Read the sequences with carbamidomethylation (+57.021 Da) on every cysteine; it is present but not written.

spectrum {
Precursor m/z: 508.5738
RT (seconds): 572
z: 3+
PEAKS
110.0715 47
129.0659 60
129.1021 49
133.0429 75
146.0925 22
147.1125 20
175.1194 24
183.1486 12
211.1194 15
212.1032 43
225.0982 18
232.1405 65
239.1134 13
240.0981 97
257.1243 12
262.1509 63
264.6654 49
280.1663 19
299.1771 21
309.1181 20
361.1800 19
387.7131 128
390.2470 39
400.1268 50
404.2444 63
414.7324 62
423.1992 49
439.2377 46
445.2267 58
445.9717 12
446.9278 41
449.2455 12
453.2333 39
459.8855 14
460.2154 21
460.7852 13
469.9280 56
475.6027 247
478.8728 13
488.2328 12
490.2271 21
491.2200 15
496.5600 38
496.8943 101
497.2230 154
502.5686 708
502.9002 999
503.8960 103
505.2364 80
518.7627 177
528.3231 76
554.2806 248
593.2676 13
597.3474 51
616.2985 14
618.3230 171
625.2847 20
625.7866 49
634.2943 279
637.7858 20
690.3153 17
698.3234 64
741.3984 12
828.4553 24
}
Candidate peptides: {"QQCAFDRKEEGR": "firm, 99%"}
Calculated monoisotopic mass: 1522.6947 Da
Precursor mass error: +3.2 ppm
Cleavages seen: 11 of 11
Organism: Homo sapiens
Precursor neutral mass: 1522.700 Da
Matched peaks:
y1 +R 175.1194
y2 +G 232.1405
y3 +E 361.1800
y4 +E 490.2271
y5 +K 618.3230
y6^2 +R 387.7131
y7^2 +D 445.2267
y8^2 +F 518.7627
y9^2 +A 554.2806
y10^2 +C 634.2943
y10^3 423.1992
y11^2 +Q 698.3234
b2 +QQ 257.1243
y10-18^2 625.2847
y10-17^2 625.7866
b2-18 239.1134
b2-17 240.0981
b3-17 400.1268
b10-18^2 637.7858
precursor-18^3 502.5686
precursor-17^3 502.9002
immonium C(cam) 133.0429

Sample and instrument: The biological material was derived from Homo sapiens. Experimental condition: strain: U2OS; treatment: untreated; time: 0 h; extract: His10-SUMO-2 conjugate purification (denaturing). The digesting enzyme was trypsin. For these spectra the fragmentation method was HCD.